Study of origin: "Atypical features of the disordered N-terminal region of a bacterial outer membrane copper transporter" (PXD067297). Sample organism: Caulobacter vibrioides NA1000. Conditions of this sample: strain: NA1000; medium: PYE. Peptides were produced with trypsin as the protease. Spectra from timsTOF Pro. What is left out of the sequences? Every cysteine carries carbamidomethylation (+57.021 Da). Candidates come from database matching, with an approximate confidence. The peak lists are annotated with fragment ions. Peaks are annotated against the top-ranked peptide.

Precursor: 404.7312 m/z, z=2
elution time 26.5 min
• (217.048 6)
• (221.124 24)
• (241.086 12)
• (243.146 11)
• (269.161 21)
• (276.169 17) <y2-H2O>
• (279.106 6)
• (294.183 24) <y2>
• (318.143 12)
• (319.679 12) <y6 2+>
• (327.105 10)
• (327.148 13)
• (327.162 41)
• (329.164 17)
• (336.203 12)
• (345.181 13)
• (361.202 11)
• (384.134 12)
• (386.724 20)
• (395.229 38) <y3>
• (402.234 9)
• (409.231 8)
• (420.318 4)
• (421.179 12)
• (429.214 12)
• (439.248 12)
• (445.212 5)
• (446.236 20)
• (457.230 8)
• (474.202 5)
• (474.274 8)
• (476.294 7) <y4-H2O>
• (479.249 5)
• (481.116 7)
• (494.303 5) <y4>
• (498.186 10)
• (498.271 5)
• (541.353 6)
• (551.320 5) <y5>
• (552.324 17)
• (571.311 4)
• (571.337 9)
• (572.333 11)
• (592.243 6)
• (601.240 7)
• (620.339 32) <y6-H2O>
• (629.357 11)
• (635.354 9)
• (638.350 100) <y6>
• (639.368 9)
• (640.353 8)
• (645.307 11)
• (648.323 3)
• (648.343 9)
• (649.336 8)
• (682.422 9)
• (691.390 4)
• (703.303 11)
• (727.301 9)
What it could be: {"GLSGVTFK": "99%"}
PTMs: none
Formula: C37H61N9O11
Calculated mass: 807.4491 Da
Bond coverage: 5 of 7
Neutral mass: 807.448 Da